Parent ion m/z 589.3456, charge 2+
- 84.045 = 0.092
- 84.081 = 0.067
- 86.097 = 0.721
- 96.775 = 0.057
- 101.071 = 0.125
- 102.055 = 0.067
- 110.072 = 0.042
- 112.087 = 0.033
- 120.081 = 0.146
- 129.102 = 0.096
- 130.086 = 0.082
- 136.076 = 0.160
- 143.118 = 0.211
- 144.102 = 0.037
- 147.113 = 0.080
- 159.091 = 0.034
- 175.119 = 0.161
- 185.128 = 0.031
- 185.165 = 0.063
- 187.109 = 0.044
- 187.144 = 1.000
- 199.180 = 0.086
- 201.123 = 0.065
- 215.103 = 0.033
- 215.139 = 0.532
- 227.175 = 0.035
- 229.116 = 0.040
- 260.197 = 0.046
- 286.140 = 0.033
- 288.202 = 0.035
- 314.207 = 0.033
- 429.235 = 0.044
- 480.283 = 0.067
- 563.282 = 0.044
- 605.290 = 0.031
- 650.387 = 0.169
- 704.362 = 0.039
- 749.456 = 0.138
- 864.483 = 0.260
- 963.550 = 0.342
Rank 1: TLVDVGLGYIK
Match confidence: confident
Other contenders: n/a
Modifications: none; Molecular formula: C55H92N12O16; Theoretical neutral mass: 1176.6754 Da; Precursor error: +1.0 ppm; Bonds covered: 7 of 10; Measured neutral mass: 1176.677 Da; Residues whose order the peaks leave open: T1-L2, G6-L7, G8-Y9
Peaks accounted for:
187.14: a2
86.10: immonium L/I
215.14: b2
963.55: y9
864.48: y8
650.39: y6
136.08: immonium Y
749.46: y7
129.10: y1-H2O
130.09: y1-NH3
147.11: y1
480.28: y4
84.08: immonium K-NH3
260.20: y2
187.11: internal VD-CO
429.24: b4
314.21: b3
215.10: internal VD

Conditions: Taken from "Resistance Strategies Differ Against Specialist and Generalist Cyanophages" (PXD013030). The study examines how naturally resistant marine Synechococcus cyanobacteria resist infection by specialist and generalist cyanophages, and whether resistance acts outside the cell (blocking entry) or inside it (arrest during infection). Proteomics was run on cyanobacterial cultures infected with cyanophages, plus an uninfected culture. Sample conditions: organism: Synechococcus; treatment: cyanophage infection. Proteins were digested with trypsin. Instrument: Q Exactive (fragmentation by HCD).